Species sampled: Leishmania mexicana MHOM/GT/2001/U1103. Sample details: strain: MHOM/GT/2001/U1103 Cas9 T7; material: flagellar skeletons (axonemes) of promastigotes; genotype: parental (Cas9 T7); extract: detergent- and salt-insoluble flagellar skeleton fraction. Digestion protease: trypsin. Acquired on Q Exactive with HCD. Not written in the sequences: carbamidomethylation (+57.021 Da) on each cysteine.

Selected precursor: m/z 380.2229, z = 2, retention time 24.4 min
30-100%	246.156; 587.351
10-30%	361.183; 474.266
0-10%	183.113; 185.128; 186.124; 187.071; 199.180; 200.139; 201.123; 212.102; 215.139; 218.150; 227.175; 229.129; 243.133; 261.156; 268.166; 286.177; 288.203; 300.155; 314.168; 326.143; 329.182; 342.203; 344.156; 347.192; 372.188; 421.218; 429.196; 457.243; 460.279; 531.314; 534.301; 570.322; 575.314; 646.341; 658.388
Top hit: TAIIDAR
Est. probability: 99%
PTMs: none
Precursor error: +3.4 ppm
Share of listed intensity explained: 79%
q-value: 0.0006
Source protein: Putative 60S ribosomal subunit protein L31 (LMXM_34_3280, E9B6K7)
Organism: Leishmania mexicana
Neutral mass: 758.431 Da
Residues the ladder does not order: A6-R7
Ion assignments:
185.128 AI internal
187.071 DA internal
199.180 II-CO internal
227.175 II internal
229.129 y2-NH3
246.156 y2
268.166 b3-H2O
286.177 b3
300.155 IDA internal
342.203 IID internal
344.156 y3-NH3
361.183 y3
457.243 y4-NH3
474.266 y4
570.322 y5-NH3
587.351 y5
658.388 y6